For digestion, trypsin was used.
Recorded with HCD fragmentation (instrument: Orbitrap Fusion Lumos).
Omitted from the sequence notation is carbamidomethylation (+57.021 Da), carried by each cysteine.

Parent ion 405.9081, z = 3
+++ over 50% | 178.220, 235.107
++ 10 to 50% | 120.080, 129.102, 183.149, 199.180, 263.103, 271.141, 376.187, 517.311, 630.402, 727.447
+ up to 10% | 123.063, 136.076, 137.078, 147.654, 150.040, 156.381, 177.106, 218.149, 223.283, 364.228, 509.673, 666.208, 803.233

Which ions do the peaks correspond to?
y2 +AK (218.15) | y4 +GK[+114.0429] (517.31) | y6 +PI (727.45) | y6²⁺ (364.23) | b2 +DF (263.10) | b3 +L (376.19) | y1-H2O (129.10) | a2 (235.11) | imm F (120.08)

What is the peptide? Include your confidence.
DFLIPIGK[+114.0429]AK [99%]

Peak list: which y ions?
y2, y4 and y6.

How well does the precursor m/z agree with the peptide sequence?
Referenced to the computed m/z of 405.9080, the error is +0.1 ppm.